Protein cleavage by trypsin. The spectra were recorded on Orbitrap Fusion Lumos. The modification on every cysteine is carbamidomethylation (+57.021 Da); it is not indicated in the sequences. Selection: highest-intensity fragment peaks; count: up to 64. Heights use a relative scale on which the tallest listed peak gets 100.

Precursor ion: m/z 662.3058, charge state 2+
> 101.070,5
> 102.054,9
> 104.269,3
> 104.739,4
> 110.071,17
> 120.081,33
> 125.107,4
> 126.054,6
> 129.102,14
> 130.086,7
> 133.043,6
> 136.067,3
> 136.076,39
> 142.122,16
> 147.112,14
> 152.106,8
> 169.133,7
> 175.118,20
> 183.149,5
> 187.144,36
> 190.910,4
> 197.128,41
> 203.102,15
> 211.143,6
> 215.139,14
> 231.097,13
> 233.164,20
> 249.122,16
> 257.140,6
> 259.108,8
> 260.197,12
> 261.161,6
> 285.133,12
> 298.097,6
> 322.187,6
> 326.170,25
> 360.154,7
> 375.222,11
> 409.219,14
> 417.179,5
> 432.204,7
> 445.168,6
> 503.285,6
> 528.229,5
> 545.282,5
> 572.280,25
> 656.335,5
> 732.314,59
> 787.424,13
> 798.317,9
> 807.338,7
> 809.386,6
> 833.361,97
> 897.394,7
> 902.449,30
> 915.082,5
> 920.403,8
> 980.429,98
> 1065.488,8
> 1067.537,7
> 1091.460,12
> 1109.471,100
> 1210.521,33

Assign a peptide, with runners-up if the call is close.
LTEFTCYSFR, probability 0.99

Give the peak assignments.
1109.471 = y8 | 980.429 = y7 | 833.361 = y6 | 732.314 = y5 | 197.128 = b2-H2O | 136.076 = Imm-Y | 187.144 = a2 | 120.081 = Imm-F | 1210.521 = y9 | 326.170 = b3-H2O | 572.280 = y4 | 175.118 = y1 | 249.122 = internal FT | 203.102 = internal TE-CO | 409.219 = y3 | 215.139 = b2 | 231.097 = internal TE | 1091.460 = y8-H2O | 102.054 = Imm-E | 322.187 = y2 | 133.043 = Imm-C(cam) | 417.179 = y6(2+)

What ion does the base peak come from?
You are looking at y8 at m/z 1109.471, which corresponds to the last 8 residues (EFTCYSFR), charge 1+.